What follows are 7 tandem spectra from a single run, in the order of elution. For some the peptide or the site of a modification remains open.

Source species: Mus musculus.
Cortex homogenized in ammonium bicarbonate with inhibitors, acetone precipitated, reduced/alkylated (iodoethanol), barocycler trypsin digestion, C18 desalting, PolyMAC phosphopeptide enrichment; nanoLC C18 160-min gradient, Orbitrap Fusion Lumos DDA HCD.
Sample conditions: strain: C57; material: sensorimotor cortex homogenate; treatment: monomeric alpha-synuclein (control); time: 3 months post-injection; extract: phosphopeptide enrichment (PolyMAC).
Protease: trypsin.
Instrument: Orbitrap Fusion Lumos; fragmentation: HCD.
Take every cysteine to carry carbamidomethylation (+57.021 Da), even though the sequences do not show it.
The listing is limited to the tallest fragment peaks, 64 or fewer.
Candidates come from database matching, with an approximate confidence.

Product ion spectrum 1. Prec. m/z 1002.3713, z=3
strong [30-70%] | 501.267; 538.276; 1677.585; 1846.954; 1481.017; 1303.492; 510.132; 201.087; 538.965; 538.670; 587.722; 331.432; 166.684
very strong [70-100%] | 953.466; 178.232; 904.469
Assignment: AEEGGES[Phospho]EGDAS[Phospho]EKDAKEGGSDGDHPER
How sure: unlikely
Also possible: AEEGGES[Phospho]EGDASEKDAKEGGS[Phospho]DGDHPER - unlikely; AEEGGESEGDAS[Phospho]EKDAKEGGS[Phospho]DGDHPER - unlikely
Same sequence; the site is what is uncertain.
Interpreted peaks under the best match: 538.276 [y4], 201.087 [b2]

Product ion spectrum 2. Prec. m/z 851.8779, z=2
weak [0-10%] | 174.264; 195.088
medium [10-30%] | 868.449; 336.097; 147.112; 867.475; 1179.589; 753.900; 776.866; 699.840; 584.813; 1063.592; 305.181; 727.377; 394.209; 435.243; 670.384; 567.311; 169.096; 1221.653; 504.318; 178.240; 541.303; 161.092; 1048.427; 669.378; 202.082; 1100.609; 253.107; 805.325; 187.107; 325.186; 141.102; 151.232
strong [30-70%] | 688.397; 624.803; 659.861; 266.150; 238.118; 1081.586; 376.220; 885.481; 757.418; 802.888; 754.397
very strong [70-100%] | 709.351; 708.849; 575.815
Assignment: STPAS[Phospho]PVQS[Phospho]PSKAGTK
How sure: probable
Also possible: none
Interpreted peaks: 709.351 [y14-98^2+ M+1], 708.849 [y14-98^2+], 688.397 [y7], 624.803 [y12-98^2+], 1081.586 [y11-98], 376.220 [y4], 885.481 [y9-98], 757.418 [y8-98], 802.888 [precursor-98^2+], 336.097 [internal PAS[Phospho]], 147.112 [y1], 1179.589 [y11], 305.181 [y3], 670.384 [y7-18], 169.096 [internal PA], 504.318 [y5], 541.303 [y11-98^2+], 161.092 [a2], 325.186 [internal PVQ], 141.102 [internal PA-28]

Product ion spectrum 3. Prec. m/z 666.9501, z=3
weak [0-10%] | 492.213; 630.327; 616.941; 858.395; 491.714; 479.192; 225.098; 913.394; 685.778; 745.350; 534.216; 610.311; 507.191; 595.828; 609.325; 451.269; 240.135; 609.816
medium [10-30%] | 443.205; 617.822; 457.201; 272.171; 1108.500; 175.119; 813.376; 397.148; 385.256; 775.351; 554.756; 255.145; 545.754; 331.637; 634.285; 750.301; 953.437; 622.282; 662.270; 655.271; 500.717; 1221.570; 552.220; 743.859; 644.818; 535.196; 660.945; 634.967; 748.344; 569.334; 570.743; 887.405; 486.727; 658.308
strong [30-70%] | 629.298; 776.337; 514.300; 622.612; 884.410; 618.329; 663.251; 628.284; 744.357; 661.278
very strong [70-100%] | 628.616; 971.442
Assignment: QGGGDHQIHSAS[Phospho]DDEIPR
How sure: confident
Also possible: none
Interpreted peaks: 971.442 [y9-98], 776.337 [b8-17], 514.300 [y4], 884.410 [y8-98], 663.251 [b7-17], 744.357 [y6], 661.278 [precursor-17^3+], 457.201 [b9-17^2+], 272.171 [y2], 1108.500 [y10-98], 175.119 [y1], 813.376 [y7-98], 397.148 [b5-18], 385.256 [y3], 775.351 [b8-18], 554.756 [y10-98^2+], 255.145 [y2-17], 331.637 [b7-18^2+], 634.285 [precursor-98^3+], 662.270 [b7-18], 500.717 [b10-17^2+], 1221.570 [y11-98], 552.220 [b6], 743.859 [y13-98^2+], 535.196 [b6-17], 660.945 [precursor-18^3+], 858.395 [y16-98^2+], 225.098 [b3-18], 913.394 [b9-17], 534.216 [b6-18]

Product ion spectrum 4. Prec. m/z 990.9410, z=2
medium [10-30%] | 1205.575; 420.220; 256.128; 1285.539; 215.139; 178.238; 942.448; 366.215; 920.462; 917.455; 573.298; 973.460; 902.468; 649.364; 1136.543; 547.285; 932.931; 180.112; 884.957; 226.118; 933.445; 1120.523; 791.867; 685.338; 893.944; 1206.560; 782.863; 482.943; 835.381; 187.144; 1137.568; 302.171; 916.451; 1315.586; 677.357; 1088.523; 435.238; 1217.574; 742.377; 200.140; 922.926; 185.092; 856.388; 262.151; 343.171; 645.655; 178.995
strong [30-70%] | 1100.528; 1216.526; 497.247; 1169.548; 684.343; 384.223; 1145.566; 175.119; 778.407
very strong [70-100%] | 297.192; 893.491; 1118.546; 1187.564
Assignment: TLSPAKS[Phospho]PSSS[Phospho]TGSIASSR
How sure: possible
Also possible: TLSPAKS[Phospho]PSS[Phospho]STGSIASSR - unlikely; TLSPAKS[Phospho]PS[Phospho]SSTGSIASSR - unlikely
Same sequence; the site is what is uncertain.
Interpreted peaks under the best match: 297.192 [internal PAK], 1118.546 [y12-98], 1216.526 [y12], 384.223 [internal SPAK], 175.119 [y1], 778.407 [y8], 420.220 [y4], 256.128 [internal SPA], 1285.539 [y13-98], 215.139 [b2], 187.144 [a2], 302.171 [b3], 677.357 [y7], 262.151 [y2]

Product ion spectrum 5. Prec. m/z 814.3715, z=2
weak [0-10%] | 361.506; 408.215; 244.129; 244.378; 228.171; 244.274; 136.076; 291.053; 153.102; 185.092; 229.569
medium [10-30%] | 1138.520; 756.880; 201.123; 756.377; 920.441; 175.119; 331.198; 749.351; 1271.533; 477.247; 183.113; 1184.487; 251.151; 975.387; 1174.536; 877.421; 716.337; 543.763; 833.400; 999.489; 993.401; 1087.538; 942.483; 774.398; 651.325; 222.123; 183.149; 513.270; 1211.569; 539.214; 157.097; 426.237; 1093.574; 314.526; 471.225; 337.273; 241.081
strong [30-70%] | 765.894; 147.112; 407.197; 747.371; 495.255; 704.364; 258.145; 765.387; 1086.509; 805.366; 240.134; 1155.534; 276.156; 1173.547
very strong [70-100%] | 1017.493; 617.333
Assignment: EVKSS[Phospho]PSESPLMEK
How sure: confident
Also possible: none
Interpreted peaks: 1017.493 [y9], 617.333 [y5], 765.894 [precursor-98^2+ M+1], 147.112 [y1], 407.197 [y3], 704.364 [y6], 258.145 [y2-18], 765.387 [precursor-98^2+], 1086.509 [y10-98], 805.366 [precursor-18^2+], 276.156 [y2], 1173.547 [y11-98], 201.123 [a2], 920.441 [y8], 1271.533 [y11], 1184.487 [y10], 543.763 [y10-98^2+], 833.400 [y7], 999.489 [y9-18], 993.401 [b9-18], 651.325 [y12-98^2+], 513.270 [b5-98], 157.097 [internal PS-28], 426.237 [b4-18], 471.225 [internal PLME], 228.171 [internal VK], 185.092 [internal PS]

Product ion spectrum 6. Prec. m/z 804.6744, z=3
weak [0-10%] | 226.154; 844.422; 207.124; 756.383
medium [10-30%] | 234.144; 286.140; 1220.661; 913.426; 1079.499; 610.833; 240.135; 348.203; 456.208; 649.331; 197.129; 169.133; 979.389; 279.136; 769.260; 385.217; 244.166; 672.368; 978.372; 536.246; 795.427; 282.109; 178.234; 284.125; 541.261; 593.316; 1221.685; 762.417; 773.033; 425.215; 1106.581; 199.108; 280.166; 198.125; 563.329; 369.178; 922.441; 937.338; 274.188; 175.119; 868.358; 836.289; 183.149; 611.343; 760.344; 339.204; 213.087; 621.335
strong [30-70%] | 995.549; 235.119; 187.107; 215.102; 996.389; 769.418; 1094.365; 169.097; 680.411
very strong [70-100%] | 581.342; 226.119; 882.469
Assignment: LNS[Phospho]QES[Phospho]DEEPQISDVPHISK
How sure: probable
Also possible: none
Interpreted peaks: 581.342 [y5], 882.469 [y8], 995.549 [y9], 1094.365 [b9-98], 680.411 [y6], 234.144 [y2], 1220.661 [y11], 610.833 [y11^2+], 348.203 [internal PHI], 795.427 [y7], 541.261 [internal PQISD], 425.215 [b4-98], 1106.581 [y10-17], 563.329 [y5-18], 836.289 [b7-98], 339.204 [internal PQI]

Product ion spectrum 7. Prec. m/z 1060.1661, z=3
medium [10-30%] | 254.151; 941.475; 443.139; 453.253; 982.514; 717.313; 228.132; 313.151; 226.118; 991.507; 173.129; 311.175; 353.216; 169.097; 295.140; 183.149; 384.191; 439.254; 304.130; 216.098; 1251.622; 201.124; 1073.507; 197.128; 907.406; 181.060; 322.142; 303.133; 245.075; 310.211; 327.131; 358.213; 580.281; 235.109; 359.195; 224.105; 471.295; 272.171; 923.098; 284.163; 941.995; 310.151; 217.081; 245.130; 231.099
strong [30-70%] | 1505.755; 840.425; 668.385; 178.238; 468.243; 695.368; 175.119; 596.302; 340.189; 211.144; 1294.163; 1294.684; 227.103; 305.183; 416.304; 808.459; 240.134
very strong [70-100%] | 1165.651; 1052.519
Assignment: ISQSEDEES[Phospho]IVGDGETKEPFLLVQYSAK
How sure: possible
Also possible: ISQS[Phospho]EDEESIVGDGETKEPFLLVQYSAK - unlikely; IS[Phospho]QSEDEESIVGDGETKEPFLLVQYSAK - unlikely
Same sequence; the site is what is uncertain.
Interpreted peaks under the best match: 1165.651 [y10], 468.243 [y4], 695.368 [y6], 596.302 [y5], 1294.684 [y11], 305.183 [y3], 808.459 [y7], 941.475 [y17^2+], 982.514 [y18-17^2+], 173.129 [a2], 311.175 [b3-18], 201.124 [b2], 358.213 [internal PFL], 471.295 [internal PFLL]